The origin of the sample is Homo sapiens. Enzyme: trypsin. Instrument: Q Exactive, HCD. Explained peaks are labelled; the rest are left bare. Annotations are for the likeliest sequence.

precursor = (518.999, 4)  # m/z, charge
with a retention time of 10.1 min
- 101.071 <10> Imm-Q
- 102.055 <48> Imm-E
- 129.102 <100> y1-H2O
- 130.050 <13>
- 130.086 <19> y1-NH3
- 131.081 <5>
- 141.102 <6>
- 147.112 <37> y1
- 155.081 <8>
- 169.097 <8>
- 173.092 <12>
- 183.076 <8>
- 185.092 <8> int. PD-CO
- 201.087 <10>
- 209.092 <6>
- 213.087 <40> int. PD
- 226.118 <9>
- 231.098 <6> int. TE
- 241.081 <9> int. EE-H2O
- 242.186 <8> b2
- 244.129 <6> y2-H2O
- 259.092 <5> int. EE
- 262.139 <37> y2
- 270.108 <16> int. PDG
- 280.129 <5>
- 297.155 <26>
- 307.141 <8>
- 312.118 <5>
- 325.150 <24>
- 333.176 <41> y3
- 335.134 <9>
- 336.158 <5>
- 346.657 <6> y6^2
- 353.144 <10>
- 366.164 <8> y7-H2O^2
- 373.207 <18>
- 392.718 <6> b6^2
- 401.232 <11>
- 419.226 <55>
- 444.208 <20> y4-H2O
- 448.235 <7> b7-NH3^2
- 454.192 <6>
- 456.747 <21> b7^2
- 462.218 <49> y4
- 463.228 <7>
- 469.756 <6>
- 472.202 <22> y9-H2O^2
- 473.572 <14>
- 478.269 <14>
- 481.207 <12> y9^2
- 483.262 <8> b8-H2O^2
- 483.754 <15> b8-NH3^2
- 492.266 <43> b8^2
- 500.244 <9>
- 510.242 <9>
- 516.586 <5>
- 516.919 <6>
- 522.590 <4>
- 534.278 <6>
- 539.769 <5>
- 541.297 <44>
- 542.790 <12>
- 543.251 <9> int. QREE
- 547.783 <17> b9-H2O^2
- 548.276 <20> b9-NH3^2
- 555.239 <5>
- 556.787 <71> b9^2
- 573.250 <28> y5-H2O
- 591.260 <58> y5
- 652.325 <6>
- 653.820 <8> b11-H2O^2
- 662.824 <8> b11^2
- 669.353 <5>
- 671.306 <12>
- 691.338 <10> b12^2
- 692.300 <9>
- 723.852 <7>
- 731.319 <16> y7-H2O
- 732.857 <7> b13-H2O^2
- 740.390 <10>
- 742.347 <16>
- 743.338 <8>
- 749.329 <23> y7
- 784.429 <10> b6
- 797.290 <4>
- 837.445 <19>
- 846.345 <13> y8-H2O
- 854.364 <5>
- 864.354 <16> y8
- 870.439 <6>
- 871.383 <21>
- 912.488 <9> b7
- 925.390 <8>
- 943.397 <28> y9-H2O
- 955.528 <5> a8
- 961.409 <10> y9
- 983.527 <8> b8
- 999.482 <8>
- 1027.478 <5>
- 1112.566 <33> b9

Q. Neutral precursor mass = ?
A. Take the m/z, subtract 1.00728, multiply what remains by 4, and you get 2071.967 Da.

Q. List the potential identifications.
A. LKQREEQAEPDGTEEADK (99%)
Another precursor seems to contribute: EAPAQPAPEK (2+), giving 201.087 is b2 | 373.207 is y3 | 541.297 is y5 | 669.353 is y6 | 740.390 is y7 | 837.445 is y8